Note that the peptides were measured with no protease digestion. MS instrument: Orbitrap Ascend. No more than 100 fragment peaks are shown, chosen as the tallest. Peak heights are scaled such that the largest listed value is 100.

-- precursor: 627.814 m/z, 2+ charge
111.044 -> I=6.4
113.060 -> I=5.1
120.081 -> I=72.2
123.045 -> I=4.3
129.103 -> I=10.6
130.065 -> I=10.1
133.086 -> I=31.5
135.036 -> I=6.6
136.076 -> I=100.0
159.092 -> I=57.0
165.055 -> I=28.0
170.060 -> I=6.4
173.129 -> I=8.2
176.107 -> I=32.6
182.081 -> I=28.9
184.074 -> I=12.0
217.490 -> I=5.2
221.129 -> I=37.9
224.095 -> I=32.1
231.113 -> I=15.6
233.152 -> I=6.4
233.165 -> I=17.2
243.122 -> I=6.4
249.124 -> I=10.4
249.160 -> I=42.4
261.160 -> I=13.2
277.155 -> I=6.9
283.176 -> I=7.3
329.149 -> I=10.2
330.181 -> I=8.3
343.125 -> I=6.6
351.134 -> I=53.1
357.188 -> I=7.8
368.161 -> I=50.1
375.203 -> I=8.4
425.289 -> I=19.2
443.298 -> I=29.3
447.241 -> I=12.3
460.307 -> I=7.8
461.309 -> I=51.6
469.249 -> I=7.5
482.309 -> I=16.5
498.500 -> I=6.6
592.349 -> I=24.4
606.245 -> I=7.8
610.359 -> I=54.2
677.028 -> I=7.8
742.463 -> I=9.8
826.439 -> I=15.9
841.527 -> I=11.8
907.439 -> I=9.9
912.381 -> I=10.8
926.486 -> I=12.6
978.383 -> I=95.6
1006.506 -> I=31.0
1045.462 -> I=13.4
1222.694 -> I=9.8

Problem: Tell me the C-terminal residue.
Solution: Y, that is, tyrosine.

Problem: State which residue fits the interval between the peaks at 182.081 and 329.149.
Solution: The match is phenylalanine (F): gap 147.068, residue mass 147.068.

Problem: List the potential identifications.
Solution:
1. FTVTKYWFY (very strong)

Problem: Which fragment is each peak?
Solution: 182.081: y1 | 329.149: y2 | 907.439: y6 | 1006.506: y7 | 249.124: b2 | 926.486: b7 | 231.113: b2-H2O | 330.181: b3-H2O | 221.129: a2 | 120.081: imm F | 136.076: imm Y | 159.092: imm W